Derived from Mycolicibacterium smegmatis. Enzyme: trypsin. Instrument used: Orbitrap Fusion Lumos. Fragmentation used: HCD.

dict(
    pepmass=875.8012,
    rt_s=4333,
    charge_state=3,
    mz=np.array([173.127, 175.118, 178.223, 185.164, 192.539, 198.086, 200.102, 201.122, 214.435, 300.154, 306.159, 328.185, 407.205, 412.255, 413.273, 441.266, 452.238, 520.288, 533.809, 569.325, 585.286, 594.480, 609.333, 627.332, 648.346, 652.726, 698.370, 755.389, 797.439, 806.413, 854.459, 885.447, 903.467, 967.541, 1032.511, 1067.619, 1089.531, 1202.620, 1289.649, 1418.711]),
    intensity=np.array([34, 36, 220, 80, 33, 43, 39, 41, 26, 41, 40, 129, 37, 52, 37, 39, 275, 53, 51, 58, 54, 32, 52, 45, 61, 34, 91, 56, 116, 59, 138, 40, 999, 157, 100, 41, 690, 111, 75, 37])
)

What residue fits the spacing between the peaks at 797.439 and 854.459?
The distance between the peaks is 57.020, which fits the residue mass of glycine (G), 57.021.

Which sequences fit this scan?
- LVDIGEAVGIVAAQSIGEPGTQLTMR, probability 99%

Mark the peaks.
{"173.127": "internal-SI-CO", "175.118": "y1", "185.164": "a2", "200.102": "internal-AQ", "201.122": "internal-SI", "300.154": "internal-IGE", "306.159": "y2", "328.185": "b3", "407.205": "y3", "413.273": "a4", "441.266": "b4", "452.238": "y8²⁺", "520.288": "y4", "627.332": "b6", "648.346": "y5", "698.370": "b7", "797.439": "b8", "806.413": "y7", "854.459": "b9", "903.467": "y8", "967.541": "b10", "1032.511": "y9", "1089.531": "y10", "1202.620": "y11", "1289.649": "y12"}

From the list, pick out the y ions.
y1, y2, y3, y4, y5, y7, y8, y9, y10, y11 and y12.

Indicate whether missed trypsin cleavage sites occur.
Zero missed sites.

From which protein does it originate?
DNA-directed RNA polymerase subunit beta' (rpoC, A0QS66), residues 987 to 1012.